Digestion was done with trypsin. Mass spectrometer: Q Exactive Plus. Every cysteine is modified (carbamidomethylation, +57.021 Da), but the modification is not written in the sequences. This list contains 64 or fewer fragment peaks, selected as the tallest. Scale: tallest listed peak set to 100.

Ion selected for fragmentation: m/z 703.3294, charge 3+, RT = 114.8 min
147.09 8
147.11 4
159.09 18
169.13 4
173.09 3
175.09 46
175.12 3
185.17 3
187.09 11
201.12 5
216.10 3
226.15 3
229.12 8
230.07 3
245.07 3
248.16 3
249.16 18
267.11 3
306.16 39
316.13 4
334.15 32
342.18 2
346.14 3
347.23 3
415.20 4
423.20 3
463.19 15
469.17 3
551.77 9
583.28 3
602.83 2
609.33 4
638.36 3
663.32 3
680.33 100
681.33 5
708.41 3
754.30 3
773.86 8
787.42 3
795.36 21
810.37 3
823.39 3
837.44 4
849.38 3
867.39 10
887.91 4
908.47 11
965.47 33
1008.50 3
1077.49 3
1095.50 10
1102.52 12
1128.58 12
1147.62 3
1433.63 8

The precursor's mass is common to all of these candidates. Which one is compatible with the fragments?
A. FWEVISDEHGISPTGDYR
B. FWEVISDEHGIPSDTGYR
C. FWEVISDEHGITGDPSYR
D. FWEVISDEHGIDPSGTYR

D (FWEVISDEHGIDPSGTYR).

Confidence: 0.99
Ion assignments: 159.09 -> imm. W; 175.12 -> y1; 201.12 -> int(IS); 229.12 -> int(EV); 245.07 -> int(DE); 267.11 -> int(EH); 306.16 -> a2; 316.13 -> int(WE); 334.15 -> b2; 415.20 -> int(WEV); 423.20 -> int(HGID); 463.19 -> b3; 469.17 -> int(SDEH); 551.77 -> y10++; 583.28 -> y5; 680.33 -> y6; 773.86 -> y14++; 795.36 -> y7; 823.39 -> y15++; 887.91 -> y16++; 965.47 -> y9; 1102.52 -> y10; 1433.63 -> y13